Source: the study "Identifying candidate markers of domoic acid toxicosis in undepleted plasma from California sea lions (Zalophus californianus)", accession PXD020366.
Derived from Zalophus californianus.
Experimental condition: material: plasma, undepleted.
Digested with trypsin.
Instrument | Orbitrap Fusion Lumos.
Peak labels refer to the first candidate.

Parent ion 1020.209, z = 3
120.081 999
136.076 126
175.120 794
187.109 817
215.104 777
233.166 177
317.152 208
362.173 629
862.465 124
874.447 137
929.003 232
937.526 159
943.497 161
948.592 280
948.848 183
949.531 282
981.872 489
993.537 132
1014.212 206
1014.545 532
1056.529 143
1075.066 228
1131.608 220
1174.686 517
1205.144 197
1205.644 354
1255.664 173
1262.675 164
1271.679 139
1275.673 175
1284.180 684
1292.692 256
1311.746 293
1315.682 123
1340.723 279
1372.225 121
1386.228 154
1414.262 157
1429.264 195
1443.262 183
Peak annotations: 120.08 = immonium F | 187.11 = a2 | 175.12 = y1 | 215.10 = b2 | 1284.18 = y21-NH3^2 | 362.17 = b3 | 1014.55 = precursor-NH3^3 | 1174.69 = y10 | 981.87 = y24^3 | 1205.64 = y19-NH3^2 iso1 | 1311.75 = y11 | 948.59 = y8 | 1340.72 = y22-NH3^2 | 1292.69 = y21^2 | 1075.07 = y17-NH3^2 | 1131.61 = y18-NH3^2 | 1014.21 = precursor-H2O^3 | 1205.14 = y19-NH3^2 | 948.85 = y23^3 | 1255.66 = y20-NH3^2 | 937.53 = y15^2 | 1414.26 = y23-NH3^2 | 1386.23 = b23^2 | 874.45 = b14^2 | 993.54 = y16-NH3^2 | 136.08 = immonium Y
Matches:
1) DVFLGTFLYEYSRRHPEYAISLLLR (90%)
Mods: none; Calculated mass: 3057.6076 Da; Bonds covered: 10 of 24; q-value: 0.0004; Source protein: Albumin (ALB, A0A6J2DJK1); Organism: Zalophus californianus; Observed mass: 3057.605 Da